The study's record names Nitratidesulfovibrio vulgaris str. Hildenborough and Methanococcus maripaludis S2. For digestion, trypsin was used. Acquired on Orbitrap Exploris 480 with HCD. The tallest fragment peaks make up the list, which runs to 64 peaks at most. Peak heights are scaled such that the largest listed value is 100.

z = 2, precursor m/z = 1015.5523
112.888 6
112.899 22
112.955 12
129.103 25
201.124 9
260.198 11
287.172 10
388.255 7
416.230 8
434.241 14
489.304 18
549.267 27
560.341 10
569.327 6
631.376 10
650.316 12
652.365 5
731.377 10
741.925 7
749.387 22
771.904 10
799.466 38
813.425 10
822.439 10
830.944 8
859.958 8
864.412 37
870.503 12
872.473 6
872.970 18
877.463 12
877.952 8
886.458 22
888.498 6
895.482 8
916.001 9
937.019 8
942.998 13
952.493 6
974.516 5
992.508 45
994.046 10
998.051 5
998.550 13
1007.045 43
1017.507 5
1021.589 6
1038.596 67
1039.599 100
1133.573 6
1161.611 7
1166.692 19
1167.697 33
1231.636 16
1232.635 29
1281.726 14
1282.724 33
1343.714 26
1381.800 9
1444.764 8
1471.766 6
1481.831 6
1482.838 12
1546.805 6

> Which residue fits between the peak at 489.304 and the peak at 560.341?
Delta = 71.037; match: alanine (A) (residue mass 71.037).

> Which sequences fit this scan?
ASKFDTVDKPAAPAAATQLK [very strong, 99%]

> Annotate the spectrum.
260.20: y2, 388.26: y3, 489.30: y4, 560.34: y5, 631.38: y6, 799.47: y8, 870.50: y9, 1038.60: y11, 1166.69: y12, 1281.73: y13, 1481.83: y15, 872.47: y17++, 287.17: b3, 434.24: b4, 549.27: b5, 650.32: b6, 749.39: b7, 864.41: b8, 992.51: b9, 1231.64: b12, 129.10: y1-H2O, 416.23: b4-H2O, 731.38: b7-H2O, 1007.05: parent-NH3++, 201.12: int. TV

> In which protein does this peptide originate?
S-layer protein (slp, Q6M088, Methanococcus maripaludis), residues 322 to 341.

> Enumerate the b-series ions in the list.
b3, b4, b5, b6, b7, b8, b9 and b12.

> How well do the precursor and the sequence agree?
The calculated value is m/z 1015.5495, and the resulting error is +2.8 ppm.